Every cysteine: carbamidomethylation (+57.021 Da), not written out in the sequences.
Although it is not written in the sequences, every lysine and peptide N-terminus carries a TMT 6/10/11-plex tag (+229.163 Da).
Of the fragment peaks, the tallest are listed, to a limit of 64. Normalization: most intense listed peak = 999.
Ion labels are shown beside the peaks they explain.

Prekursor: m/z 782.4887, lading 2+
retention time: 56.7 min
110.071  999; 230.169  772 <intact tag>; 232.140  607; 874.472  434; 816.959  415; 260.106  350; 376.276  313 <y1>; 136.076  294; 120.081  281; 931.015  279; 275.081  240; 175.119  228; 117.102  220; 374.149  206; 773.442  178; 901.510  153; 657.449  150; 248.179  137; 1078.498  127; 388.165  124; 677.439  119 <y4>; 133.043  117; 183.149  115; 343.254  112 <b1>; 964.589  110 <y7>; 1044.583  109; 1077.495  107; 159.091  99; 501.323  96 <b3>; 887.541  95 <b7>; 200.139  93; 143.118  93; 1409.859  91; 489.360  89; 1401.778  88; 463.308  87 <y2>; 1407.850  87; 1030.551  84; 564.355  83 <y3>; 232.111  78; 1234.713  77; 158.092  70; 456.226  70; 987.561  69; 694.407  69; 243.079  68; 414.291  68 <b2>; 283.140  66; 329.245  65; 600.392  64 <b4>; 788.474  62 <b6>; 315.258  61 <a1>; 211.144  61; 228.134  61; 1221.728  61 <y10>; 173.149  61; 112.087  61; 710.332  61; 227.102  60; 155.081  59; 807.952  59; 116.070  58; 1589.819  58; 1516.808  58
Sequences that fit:
1. LASVSTVLTSK [0.45]
2. IASVSTVLTSK [0.45]
Mass alone cannot separate the I and L versions.

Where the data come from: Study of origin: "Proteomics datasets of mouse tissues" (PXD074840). Sample organism: Mus musculus. Experimental condition: strain: C57BL/6N; sex: male and female mixed in TMT set. Peptides were generated by digestion with trypsin. Tandem mass spectra were obtained on Orbitrap Exploris 240 by means of HCD fragmentation.